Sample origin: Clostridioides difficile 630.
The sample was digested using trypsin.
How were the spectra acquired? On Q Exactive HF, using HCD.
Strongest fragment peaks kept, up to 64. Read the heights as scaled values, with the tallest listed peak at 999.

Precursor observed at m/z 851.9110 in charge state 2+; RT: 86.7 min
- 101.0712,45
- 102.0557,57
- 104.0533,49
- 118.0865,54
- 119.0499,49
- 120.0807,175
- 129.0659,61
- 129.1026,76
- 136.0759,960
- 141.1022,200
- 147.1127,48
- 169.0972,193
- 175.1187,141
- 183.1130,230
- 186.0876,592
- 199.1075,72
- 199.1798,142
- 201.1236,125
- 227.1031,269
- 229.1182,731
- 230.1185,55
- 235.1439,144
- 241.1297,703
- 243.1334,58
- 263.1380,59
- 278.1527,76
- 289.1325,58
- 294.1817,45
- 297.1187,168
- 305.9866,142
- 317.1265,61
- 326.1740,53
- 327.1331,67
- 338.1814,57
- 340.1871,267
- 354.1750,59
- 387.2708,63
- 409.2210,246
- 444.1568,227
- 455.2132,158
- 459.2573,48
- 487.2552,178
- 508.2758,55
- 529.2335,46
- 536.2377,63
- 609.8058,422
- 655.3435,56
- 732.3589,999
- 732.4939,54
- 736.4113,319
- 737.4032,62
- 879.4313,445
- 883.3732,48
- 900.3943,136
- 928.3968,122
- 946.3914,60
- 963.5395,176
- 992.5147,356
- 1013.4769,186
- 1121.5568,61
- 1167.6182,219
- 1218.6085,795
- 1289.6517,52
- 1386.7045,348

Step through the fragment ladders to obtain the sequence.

The precursor has m/z 851.9110 and charge 2+, which gives a neutral mass of 1701.807 Da.

y-ion ladder, read starting at the C-terminus, from H2O plus a proton (19.018):
y1 147.1127: +128.0949 = K
y2 278.1527: +131.0400 = M
y4 536.2377: +258.0850 = perhaps E + E
y6 732.3589: +196.1212 = a gap that could be P + V
y7 879.4313: +147.0724 = F
y8 992.5147: +113.0834 = L/I
y9 1121.5568: +129.0421 = E
y10 1218.6085: +97.0517 = P
y11 1289.6517: +71.0432 = A
y12 1386.7045: +97.0528 = P
Remaining mass between the last y ion and MH+: 316.11 = a gap (residues unknown)

b series (read from the N-terminus; start 1.007, a proton):
b? 129.0659: +128.0586 = a gap that could be Q, or A + G
b? 186.0876: +57.0217 = G
b? 317.1265: +131.0389 = M

Putting the steps together: <gap 128.0586>GMPAPELF<gap 196.1212><gap 258.0850>MK. This is not a full sequence. L is written for L/I.

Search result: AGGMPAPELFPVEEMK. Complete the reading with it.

Gap 128.0586 -> AG (128.059)
Gap 196.1212 -> PV (196.121)
Gap 258.0850 -> EE (258.085)
Calculated mass 1701.811 Da; observed 1701.807 Da.

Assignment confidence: 99%
Peak labels:
| m/z | ion |
|---|---|
| 147.11 | y1 |
| 278.15 | y2 |
| 536.24 | y4 |
| 732.36 | y6 |
| 879.43 | y7 |
| 992.51 | y8 |
| 1121.56 | y9 |
| 1218.61 | y10 |
| 609.81 | y10 2+ |
| 1289.65 | y11 |
| 1386.70 | y12 |
| 129.07 | b2 |
| 186.09 | b3 |
| 317.13 | b4 |
| 129.10 | y1-H2O |
| 101.07 | a2 |
| 289.13 | a4 |
| 326.17 | int. PVE |
| 340.19 | int. PEL |
| 455.21 | int. PVEE |
| 487.26 | int. PELF |
| 508.28 | int. PAPEL |
| 655.34 | int. PAPELF |
| 102.06 | immonium E |
| 104.05 | immonium M |
| 120.08 | immonium F |